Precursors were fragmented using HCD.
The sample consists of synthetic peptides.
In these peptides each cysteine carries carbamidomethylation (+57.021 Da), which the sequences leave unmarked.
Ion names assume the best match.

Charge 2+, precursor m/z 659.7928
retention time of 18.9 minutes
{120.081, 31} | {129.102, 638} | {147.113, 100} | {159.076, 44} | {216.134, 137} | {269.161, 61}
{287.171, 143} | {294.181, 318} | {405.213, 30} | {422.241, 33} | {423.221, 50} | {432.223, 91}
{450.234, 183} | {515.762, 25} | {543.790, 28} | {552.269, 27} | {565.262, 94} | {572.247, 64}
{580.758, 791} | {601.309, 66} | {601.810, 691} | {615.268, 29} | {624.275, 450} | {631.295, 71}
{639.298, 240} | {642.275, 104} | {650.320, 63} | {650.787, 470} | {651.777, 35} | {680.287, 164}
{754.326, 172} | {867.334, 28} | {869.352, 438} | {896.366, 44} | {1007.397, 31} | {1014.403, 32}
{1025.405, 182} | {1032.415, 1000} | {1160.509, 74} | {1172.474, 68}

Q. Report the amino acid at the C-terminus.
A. Lysine, i.e. K.

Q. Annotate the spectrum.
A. {"147.113": "y1 +K", "294.181": "y2 +F", "423.221": "y3 +E", "552.269": "y4 +E", "639.298": "y5 +S", "754.326": "y6 +D", "869.352": "y7 +D", "1032.415": "y8 +Y", "1160.509": "y9 +K", "580.758": "y9²⁺", "624.275": "y10²⁺ +S", "159.076": "b2 +AS", "287.171": "b3 +K", "450.234": "b4 +Y", "565.262": "b5 +D", "680.287": "b6 +D", "896.366": "b8 +SE", "1025.405": "b9 +E", "1172.474": "b10 +F", "129.102": "y1-H2O", "405.213": "y3-H2O", "1014.403": "y8-H2O", "572.247": "y9-NH3²⁺", "615.268": "y10-H2O²⁺", "269.161": "b3-H2O", "432.223": "b4-H2O", "1007.397": "b9-H2O", "422.241": "a4", "650.787": "precursor-H2O²⁺", "216.134": "internal SK", "120.081": "immonium F"}

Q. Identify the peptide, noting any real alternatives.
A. ASKYDDSEEFK (firm, 99%)

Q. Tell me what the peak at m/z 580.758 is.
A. m/z 580.758 = y9²⁺; the last 9 residues (KYDDSEEFK), charge 2+.